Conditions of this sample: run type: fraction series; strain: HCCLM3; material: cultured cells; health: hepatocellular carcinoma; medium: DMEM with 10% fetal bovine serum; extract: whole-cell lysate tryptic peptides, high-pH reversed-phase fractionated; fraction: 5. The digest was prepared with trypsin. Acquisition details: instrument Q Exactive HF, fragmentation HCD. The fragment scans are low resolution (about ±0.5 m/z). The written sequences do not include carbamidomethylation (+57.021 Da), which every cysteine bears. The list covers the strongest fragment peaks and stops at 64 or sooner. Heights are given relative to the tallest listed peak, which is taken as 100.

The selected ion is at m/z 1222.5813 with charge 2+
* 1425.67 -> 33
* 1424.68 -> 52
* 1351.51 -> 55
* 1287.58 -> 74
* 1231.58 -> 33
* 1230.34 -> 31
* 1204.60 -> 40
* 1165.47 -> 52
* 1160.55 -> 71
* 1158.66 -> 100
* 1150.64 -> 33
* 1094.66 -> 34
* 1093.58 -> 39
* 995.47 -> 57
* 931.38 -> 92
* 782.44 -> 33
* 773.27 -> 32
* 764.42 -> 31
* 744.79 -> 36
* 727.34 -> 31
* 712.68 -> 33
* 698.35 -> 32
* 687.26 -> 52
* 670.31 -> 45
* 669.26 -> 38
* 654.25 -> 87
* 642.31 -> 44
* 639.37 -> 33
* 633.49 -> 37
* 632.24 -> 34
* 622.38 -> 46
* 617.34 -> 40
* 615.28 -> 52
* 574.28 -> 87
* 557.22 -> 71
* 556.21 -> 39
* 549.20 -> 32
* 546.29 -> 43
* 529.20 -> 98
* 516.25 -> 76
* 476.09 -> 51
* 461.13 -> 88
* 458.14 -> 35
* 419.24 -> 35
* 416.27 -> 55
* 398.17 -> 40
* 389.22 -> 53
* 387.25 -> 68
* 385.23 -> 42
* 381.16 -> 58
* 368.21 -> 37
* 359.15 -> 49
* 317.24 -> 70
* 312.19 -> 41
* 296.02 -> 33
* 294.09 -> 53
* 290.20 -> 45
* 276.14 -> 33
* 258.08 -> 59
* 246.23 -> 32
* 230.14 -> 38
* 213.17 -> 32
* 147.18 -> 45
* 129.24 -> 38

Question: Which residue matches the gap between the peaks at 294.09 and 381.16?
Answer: Gap of 87.07 observed, consistent with residue mass 87.03 for serine (S).

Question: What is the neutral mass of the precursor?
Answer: 2443.148 Da [(m/z − 1.00728) × 2].

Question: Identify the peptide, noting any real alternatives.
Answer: AGSNMLLIGVHGPTTPCEEVSM(+15.99)K
Probability correct: 99%

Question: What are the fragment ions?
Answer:
* 147.18 = y1
* 294.09 = y2
* 381.16 = y3
* 461.13 = b5
* 556.21 = b6-H2O
* 557.22 = b6-NH3
* 574.28 = b6
* 669.26 = b7-H2O
* 670.31 = b7-NH3
* 687.26 = b7
* 744.79 = y13++
* 995.47 = y8
* 1093.58 = b11
* 1150.64 = b12
* 1158.66 = y21++
* 1351.51 = y12

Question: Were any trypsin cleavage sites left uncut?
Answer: There are none.